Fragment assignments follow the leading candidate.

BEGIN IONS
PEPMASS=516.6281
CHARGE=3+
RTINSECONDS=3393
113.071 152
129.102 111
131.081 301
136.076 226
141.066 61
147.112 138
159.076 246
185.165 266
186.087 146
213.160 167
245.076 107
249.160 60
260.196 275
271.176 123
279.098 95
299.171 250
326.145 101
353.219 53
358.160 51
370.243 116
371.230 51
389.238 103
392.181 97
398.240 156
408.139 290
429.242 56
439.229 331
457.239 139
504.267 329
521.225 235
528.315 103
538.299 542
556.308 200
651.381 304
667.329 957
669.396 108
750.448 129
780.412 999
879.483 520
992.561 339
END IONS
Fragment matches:
ion	m/z
y1-H2O	129.102
a2	131.081
immonium Y	136.076
b2-H2O	141.066
y1	147.112
b2	159.076
internal LV-CO	185.165
internal GGA	186.087
internal LV	213.160
internal DE	245.076
y2	260.196
internal YD	279.098
internal GGAL	299.171
b5-H2O	326.145
internal DEI	358.160
y3-H2O	371.230
y3	389.238
internal LYD	392.181
internal YDE	408.139
a6	429.242
b6-H2O	439.229
b6	457.239
y4	504.267
internal LYDE	521.225
a7	528.315
b7-H2O	538.299
b7	556.308
b8-H2O	651.381
y5	667.329
b8	669.396
b9-H2O	750.448
y6	780.412
y7	879.483
y8	992.561
Best candidate: GTGGALVLVLYDEIK (very strong)
Modifications: none; Precursor mass error: +1.2 ppm; Explained intensity: 93%; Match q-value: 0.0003; Precursor neutral mass: 1546.862 Da

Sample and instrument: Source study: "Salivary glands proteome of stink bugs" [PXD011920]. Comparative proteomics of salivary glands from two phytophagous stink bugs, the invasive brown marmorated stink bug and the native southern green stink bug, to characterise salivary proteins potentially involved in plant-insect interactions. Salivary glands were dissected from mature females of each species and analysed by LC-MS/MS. Experimental condition: material: salivary glands (mature females); extract: soluble protein, trypsin digest. Peptides were generated by digestion with trypsin. Acquisition instrument: Q Exactive Plus.